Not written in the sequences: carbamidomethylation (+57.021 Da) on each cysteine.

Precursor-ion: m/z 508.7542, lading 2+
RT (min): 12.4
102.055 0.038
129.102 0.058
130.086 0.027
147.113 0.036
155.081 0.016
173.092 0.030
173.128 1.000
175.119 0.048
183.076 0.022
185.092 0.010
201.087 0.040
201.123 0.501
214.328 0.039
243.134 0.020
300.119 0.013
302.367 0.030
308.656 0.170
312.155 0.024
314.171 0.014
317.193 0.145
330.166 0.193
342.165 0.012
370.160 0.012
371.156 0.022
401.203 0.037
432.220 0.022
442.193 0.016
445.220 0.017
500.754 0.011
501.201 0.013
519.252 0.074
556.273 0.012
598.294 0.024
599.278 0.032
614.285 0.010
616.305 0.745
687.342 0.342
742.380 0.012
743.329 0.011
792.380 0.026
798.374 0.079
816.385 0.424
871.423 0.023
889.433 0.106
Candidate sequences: {"SLEAPSDAAR": 0.99}
Chemical formula: C41H69N13O17
Calculated monoisotopic mass: 1015.4934 Da
Precursor mass error: +0.4 ppm
Protein: Large ribosomal subunit protein uL10 (rplJ, Q5ZYQ2)
Position in protein: 85-94
Termini: one end was not made by the enzyme
Residues the ladder does not order: S1-L2
Annotation: 102.055 imm E, 173.092 int. EA-CO, 173.128 a2, 175.119 y1, 183.076 int. EA-H2O, 185.092 int. PS, 201.087 int. EA, 201.123 b2, 243.134 int. LE, 300.119 int. PSD, 308.656 y6²⁺, 312.155 b3-H2O, 314.171 int. LEA, 317.193 y3, 330.166 b3, 371.156 int. APSD, 401.203 b4, 432.220 y4, 442.193 int. PSDAA, 519.252 y5, 598.294 y6-H2O, 599.278 y6-NH3, 616.305 y6, 687.342 y7, 798.374 y8-H2O, 816.385 y8

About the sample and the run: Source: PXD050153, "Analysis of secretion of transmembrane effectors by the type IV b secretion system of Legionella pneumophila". The biological source of the sample is Legionella pneumophila. Proteins were digested with trypsin. Fragment spectra were generated by HCD and measured on Q Exactive.